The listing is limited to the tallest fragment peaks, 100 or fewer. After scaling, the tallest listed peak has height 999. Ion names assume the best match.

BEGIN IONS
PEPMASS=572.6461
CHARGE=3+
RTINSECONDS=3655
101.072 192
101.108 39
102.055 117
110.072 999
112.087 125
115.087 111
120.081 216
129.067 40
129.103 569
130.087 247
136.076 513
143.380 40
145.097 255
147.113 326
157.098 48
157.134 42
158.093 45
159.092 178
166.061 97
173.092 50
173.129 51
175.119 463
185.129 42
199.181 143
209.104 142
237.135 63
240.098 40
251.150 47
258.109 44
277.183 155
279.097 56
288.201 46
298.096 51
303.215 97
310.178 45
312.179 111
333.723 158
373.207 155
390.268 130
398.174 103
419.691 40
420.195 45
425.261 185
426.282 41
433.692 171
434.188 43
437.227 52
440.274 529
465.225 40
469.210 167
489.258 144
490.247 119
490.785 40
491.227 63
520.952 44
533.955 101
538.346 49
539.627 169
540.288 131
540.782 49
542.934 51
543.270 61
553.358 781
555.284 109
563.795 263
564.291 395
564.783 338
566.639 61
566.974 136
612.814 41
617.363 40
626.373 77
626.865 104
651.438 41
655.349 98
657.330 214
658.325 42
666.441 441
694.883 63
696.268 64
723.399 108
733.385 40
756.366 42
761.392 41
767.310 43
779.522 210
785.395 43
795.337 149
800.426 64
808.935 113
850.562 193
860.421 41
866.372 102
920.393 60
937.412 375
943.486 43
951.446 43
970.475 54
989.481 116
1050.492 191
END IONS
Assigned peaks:
  101.108 immonium K
  102.055 immonium E
  110.072 immonium H
  112.087 immonium R-NH3
  129.103 a2
  130.087 y1-NH3
  147.113 y1
  157.098 b2
  157.134 internal-AL-CO
  185.129 internal-AL
  251.150 internal-LH
  277.183 y4^2+
  303.215 y2
  333.723 y5^2+
  390.268 y6^2+
  398.174 b8^2+
  433.692 b9^2+
  437.227 a5
  440.274 y3
  465.225 b5
  469.210 b10^2+
  539.627 y15^3+
  553.358 y4
  566.639 precursor-H2O^3+
  566.974 precursor-NH3^3+
  617.363 y11-H2O^2+
  626.373 y11^2+
  666.441 y5
  694.883 y12^2+
  723.399 y13^2+
  779.522 y6
  795.337 b8
  800.426 y15-NH3^2+
  808.935 y15^2+
  850.562 y7
  866.372 b9
  920.393 b10-NH3
  937.412 b10
  1050.492 b11
Interpretation: VGNGHSNEAALILHRK (prob. 0.99)
Modifications: none
Chemical formula: C73H122N26O22
Monoisotopic mass: 1714.9227 Da
Protein match: Alpha-mannosidase 2 (MAN2A1, Q16706)
Taxon: Homo sapiens
Order taken from the database: S6-E8

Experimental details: The sample comes from Homo sapiens. Conditions of this sample: material: cells; extract: HLA class I bound peptides (immunoprecipitation); fraction: SCX fraction 3. Spectra were acquired by HCD fragmentation.